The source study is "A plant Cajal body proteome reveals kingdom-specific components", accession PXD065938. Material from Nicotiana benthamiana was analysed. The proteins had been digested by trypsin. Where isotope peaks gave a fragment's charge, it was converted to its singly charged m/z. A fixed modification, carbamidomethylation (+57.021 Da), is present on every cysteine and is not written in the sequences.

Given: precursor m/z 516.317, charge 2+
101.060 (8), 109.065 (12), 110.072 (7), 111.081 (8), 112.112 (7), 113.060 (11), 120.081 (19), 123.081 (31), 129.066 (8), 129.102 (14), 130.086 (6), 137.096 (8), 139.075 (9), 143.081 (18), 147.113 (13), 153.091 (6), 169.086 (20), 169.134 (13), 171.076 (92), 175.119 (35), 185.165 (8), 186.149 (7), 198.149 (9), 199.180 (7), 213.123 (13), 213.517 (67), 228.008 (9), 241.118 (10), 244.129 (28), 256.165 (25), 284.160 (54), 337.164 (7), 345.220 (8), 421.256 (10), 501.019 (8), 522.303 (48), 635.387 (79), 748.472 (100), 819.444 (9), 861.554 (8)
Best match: (+26.02)-SGILLTFVR
Probability correct: 0.80
Measured neutral mass: 1030.619 Da
Fragment annotation:
y1 +R	175.119
y3 +FV	421.256
y4 +T	522.303
y5 +L	635.387
y6 +L	748.472
y7 +I	861.554
b2 +(+26.02)-SG	171.076
b3 +I	284.160
a2	143.081
a3	256.165
Imm-F	120.081